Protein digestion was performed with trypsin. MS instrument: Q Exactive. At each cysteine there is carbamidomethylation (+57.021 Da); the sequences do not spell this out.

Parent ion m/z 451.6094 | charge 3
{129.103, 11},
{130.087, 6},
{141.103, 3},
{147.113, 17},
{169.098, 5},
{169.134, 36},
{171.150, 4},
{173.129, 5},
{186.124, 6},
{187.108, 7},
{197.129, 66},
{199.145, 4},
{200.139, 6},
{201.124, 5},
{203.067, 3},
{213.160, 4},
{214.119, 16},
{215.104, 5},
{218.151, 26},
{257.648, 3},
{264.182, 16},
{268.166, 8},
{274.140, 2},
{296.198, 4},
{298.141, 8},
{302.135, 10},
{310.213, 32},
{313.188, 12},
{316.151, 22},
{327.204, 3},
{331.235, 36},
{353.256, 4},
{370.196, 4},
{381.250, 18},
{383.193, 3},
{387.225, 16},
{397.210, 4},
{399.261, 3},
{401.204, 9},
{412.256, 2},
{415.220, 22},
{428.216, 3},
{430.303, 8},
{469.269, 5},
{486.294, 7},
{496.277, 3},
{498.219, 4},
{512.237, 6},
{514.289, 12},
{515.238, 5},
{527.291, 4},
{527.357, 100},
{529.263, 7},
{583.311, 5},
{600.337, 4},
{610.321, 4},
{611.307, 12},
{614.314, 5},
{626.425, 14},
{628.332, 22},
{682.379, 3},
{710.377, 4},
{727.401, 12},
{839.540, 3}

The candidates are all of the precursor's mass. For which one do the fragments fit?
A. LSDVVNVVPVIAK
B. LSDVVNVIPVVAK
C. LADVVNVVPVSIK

LSDVVNVVPVIAK (A).

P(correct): 0.99
Explained peaks: y5 at 527.357; internal VP at 197.129; internal VP-28 at 169.134; y3 at 331.235; internal PVI at 310.213; y2 at 218.151; b3 at 316.151; b4 at 415.220; b6 at 628.332; internal PVIA at 381.250; y1 at 147.113; internal VN at 214.119; a4 at 387.225; y5(2+) at 264.182; y6 at 626.425; b6-17 at 611.307; b5 at 514.289; internal VVN at 313.188; b7 at 727.401; y1-18 at 129.103; internal SDV at 302.135; internal SDVV at 401.204; y4 at 430.303; b3-18 at 298.141; internal DV-28 at 187.108; a5 at 486.294; internal VN-28 at 186.124; y1-17 at 130.087; y2-18 at 200.139; a2 at 173.129; internal DV at 215.104; b2 at 201.124; a6 at 600.337; internal VVP at 296.198; internal VV-28 at 171.150; internal VI at 213.160; b6-18 at 610.321; internal VV at 199.145; b7-17 at 710.377; b4-18 at 397.210; internal DVVN at 428.216; b5-18 at 496.277; internal SD at 203.067; y8 at 839.540; internal VVNV at 412.256